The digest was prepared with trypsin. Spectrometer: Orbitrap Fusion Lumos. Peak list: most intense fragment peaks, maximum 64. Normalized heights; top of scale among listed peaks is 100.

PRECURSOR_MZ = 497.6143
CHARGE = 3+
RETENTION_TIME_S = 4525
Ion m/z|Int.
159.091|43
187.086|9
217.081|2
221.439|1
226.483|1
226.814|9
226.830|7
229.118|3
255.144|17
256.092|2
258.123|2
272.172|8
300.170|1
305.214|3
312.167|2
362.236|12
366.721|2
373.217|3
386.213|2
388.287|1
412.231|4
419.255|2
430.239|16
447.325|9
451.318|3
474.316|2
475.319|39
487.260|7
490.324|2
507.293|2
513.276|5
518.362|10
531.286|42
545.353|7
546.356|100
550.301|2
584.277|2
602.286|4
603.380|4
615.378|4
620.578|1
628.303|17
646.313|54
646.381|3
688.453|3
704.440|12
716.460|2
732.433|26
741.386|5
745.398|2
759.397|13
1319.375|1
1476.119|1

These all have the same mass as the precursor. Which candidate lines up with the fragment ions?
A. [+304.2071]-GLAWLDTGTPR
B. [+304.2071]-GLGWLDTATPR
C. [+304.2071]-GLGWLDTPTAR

Option A, [+304.2071]-GLAWLDTGTPR.

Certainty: 0.99
Identified fragments:
272.172: y2
373.217: y3
430.239: y4
531.286: y5
646.313: y6
759.397: y7
362.236: b1
475.319: b2
546.356: b3
732.433: b4
255.144: y2-17
412.231: y4-18
513.276: y5-18
628.303: y6-18
741.386: y7-18
447.325: a2
518.362: a3
704.440: a4
217.081: int. DT
229.118: int. LD
258.123: int. AW
300.170: int. WL
159.091: imm W
305.214: cleaved tag